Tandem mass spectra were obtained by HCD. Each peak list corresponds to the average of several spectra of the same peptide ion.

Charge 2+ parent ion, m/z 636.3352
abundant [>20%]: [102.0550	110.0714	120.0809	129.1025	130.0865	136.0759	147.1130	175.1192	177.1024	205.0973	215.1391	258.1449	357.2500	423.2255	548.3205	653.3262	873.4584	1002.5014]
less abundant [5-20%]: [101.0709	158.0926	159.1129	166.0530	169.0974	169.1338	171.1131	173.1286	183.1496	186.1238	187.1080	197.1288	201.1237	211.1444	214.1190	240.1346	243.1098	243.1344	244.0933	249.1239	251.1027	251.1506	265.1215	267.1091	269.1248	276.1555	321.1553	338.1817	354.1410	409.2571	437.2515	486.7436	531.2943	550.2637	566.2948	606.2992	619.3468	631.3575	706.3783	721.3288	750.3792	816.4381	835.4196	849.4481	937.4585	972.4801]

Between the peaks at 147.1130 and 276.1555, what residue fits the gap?
The spacing of 129.0425 matches glutamate (E), whose residue mass is 129.0426.

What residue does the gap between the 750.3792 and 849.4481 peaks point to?
A difference of 99.0689 is observed; it matches valine (V), residue mass 99.0684.

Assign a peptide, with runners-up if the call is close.
VSLHESPVFEK
Conf.: 99%

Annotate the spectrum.
m/z 147.1130: y1
m/z 276.1555: y2
m/z 423.2255: y3
m/z 619.3468: y5
m/z 706.3783: y6
m/z 835.4196: y7
m/z 972.4801: y8
m/z 486.7436: y8(2+)
m/z 187.1080: b2
m/z 437.2515: b4
m/z 566.2948: b5
m/z 653.3262: b6
m/z 750.3792: b7
m/z 849.4481: b8
m/z 129.1025: y1-H2O
m/z 130.0865: y1-NH3
m/z 258.1449: y2-H2O
m/z 169.0974: b2-H2O
m/z 159.1129: a2
m/z 409.2571: a4
m/z 338.1817: SLH internal
m/z 354.1410: HES internal
m/z 102.0550: imm. E
m/z 110.0714: imm. H
m/z 120.0809: imm. F

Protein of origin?
Inner membrane metabolite transport protein YhjE (yhjE, P37643), residues 217 to 227.